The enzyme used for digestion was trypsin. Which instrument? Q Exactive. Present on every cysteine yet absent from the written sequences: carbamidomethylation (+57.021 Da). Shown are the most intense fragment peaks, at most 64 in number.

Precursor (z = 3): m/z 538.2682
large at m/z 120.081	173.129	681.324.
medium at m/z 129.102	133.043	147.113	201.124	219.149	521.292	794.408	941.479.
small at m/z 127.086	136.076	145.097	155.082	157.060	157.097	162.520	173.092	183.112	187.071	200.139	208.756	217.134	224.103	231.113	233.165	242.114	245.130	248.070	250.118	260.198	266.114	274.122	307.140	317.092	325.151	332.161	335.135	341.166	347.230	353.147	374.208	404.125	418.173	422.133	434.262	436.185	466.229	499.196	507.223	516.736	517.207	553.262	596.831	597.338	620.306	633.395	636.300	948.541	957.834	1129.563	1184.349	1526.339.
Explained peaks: 147.11 [y(1)], 260.20 [y(2)], 347.23 [y(3)], 434.26 [y(4)], 521.29 [y(5)], 681.32 [y(6)], 341.17 [y(6)²⁺], 794.41 [y(7)], 941.48 [y(8)], 1129.56 [y(10)], 201.12 [b(2)], 129.10 [y(1)-H2O], 332.16 [y(6)-H2O²⁺], 183.11 [b(2)-H2O], 466.23 [b(5)-H2O], 553.26 [b(6)-H2O], 173.13 [a(2)], 127.09 [GP-CO internal], 155.08 [GP internal], 187.07 [EG internal], 224.10 [GPS-H2O internal], 242.11 [GPS internal], 248.07 [CS internal], 274.12 [LC internal], 422.13 [CSSS internal], 120.08 [imm(F)], 133.04 [imm(C(cam))]
Candidates:
* SLEGPSTFLCSSSLK, confident, 99%
Monoisotopic mass: 1611.7814 Da | Precursor mass error: +0.8 ppm | Bond coverage: 10 of 14 | Measured neutral mass: 1611.783 Da | Order not fixed by the main ion series: S1-L2, E3-P5, S6-T7